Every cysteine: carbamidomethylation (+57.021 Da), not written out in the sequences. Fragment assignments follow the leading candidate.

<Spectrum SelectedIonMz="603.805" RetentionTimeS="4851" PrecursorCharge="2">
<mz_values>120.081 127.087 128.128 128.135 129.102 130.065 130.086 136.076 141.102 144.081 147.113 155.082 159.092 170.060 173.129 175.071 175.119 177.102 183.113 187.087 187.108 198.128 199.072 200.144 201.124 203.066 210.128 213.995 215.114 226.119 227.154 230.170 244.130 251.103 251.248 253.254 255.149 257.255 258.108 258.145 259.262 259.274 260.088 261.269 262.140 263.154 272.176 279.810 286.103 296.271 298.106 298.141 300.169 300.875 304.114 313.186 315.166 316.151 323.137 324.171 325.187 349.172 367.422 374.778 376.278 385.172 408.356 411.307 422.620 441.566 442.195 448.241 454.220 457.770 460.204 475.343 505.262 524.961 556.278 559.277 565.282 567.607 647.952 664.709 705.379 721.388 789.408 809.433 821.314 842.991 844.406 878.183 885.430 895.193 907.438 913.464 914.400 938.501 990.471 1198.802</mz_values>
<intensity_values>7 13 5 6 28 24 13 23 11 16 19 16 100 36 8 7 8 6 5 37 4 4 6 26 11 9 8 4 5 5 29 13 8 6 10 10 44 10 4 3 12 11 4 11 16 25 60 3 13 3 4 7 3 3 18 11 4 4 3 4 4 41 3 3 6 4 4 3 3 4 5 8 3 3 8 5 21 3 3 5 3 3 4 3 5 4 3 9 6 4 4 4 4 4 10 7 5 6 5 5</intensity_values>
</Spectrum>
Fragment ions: 147.113 [y1], 262.140 [y2], 349.172 [y3], 448.241 [y4], 505.262 [y5], 705.379 [y7], 907.438 [y9], 454.220 [y9^2], 300.169 [b2], 129.102 [y1-H2O], 130.086 [y1-NH3], 244.130 [y2-H2O], 272.176 [a2], 258.145 [int(TVG)], 286.103 [int(SDT-H2O)], 298.141 [int(ISD-H2O)], 304.114 [int(SDT)], 316.151 [int(ISD)], 159.092 [immonium W]
Best match: WISDTVGVSDK - 99%
Mods: none
Elemental formula: C53H83N13O19
Calculated mass: 1205.5928 Da
Cleavages seen: 7 of 10
Taxon: Mytilus galloprovincialis
Order not shown by the fragments: W1-I2, S3-D4, T5-V6

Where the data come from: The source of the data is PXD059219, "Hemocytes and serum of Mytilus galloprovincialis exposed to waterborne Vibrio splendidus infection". The specimen is from Mytilus galloprovincialis. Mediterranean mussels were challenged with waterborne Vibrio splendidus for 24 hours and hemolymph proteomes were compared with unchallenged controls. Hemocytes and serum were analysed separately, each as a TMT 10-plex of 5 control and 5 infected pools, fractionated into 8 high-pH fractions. Sample details: run type: fraction series; material: hemocytes; tmt mix: 5 control and 5 Vibrio splendidus infected pools; fraction: high pH fraction 2. The digestion used trypsin. The instrument in this experiment was LTQ Orbitrap Elite.